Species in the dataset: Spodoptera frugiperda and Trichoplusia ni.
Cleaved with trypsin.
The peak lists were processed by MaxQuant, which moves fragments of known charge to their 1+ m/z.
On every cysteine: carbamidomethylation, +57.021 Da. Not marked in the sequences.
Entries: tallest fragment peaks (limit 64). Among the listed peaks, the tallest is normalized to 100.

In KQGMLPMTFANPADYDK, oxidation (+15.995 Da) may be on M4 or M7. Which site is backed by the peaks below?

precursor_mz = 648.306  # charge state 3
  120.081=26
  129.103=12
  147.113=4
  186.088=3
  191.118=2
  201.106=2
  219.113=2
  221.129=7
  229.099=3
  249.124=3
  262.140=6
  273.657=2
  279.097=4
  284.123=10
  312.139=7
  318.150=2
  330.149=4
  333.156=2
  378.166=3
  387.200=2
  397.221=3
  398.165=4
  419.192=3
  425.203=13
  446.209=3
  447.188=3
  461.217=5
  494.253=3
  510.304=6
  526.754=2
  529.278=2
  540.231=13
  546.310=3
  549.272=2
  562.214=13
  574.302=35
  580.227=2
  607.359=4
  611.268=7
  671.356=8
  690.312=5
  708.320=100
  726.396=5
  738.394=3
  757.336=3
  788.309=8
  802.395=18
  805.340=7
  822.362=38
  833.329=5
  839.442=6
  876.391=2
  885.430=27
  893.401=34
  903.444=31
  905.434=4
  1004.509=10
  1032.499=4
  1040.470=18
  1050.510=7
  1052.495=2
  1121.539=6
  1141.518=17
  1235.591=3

Putting the modification on M4 matches b4+ at 461.217, b5+ at 574.302 and b6+ at 671.356; putting it on M7 does not. Localized to M4: KQGM(ox)LPMTFANPADYDK.

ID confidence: confident, 99%
Peak identities: y1+ 147.11, y2+ 262.14, y3+ 425.20, y4+ 540.23, y5+ 611.27, y6+ 708.32, y7+ 822.36, y8+ 893.40, y9+ 1040.47, y10+ 1141.52, b4+ 461.22, b5+ 574.30, b6+ 671.36, b7+ 802.40, b8+ 903.44, b9+ 1050.51, b10+ 1121.54, b11+ 1235.59, y1-H2O+ 129.10, y6-H2O+ 690.31, y7-NH3+ 805.34, b2-H2O++ 120.08, b4-CH4SO+ 397.22, b5-CH4SO+ 510.30, b6-CH4SO+ 607.36, b7-CH4SO+ 738.39, b8-CH4SO+ 839.44, b8-H2O+ 885.43, b9-H2O+ 1032.50, a5+ 546.31, internal-QG 186.09, internal-FA-CO 191.12, internal-PM-CO 201.11, internal-FA 219.11, internal-TF-CO 221.13, internal-PM 229.10, internal-TF 249.12, internal-DY 279.10, internal-PAD 284.12, internal-PMT-H2O 312.14, internal-GM(ox)L 318.15, internal-PMT 330.15, internal-FAN 333.16, internal-NPAD 398.17, internal-QGM(ox)L 446.21, internal-PADY 447.19, internal-PADYD 562.21